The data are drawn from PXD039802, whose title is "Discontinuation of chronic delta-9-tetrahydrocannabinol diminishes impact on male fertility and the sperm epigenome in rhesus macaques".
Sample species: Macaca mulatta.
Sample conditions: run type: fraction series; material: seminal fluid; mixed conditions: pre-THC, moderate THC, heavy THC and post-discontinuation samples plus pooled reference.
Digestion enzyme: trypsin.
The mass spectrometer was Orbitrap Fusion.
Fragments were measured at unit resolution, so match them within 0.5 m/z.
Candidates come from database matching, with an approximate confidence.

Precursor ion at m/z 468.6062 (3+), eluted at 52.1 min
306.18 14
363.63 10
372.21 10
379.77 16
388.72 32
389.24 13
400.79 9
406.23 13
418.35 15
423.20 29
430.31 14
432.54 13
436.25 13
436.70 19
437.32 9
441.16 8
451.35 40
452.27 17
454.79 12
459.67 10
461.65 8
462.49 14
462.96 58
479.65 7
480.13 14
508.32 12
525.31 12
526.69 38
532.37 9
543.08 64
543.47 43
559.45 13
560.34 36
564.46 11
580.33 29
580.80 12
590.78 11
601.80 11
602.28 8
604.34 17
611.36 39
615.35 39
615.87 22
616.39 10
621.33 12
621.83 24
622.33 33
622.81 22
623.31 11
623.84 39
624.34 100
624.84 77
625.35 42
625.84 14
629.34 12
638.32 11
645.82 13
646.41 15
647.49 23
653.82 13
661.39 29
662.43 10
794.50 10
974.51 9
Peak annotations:
mz,ion
430.31,y3
559.45,y4
646.41,y5
372.21,y6^2
400.79,y7^2
418.35,b1
604.34,b2
661.39,b3
379.77,b4^2
423.20,b5^2
974.51,b6
615.35,b8^2
462.96,precursor-H2O^3
662.43,b3 13C
Matches:
- [TMTpro]-LWGPSEVRR (highly likely)
Elemental formula: C57[13C]7H103N17[15N]2O16
Calculated monoisotopic mass: 1402.8006 Da
Bonds covered: 7 of 8
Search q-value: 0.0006
Neutral mass: 1402.797 Da
Order taken from the database: V7-R8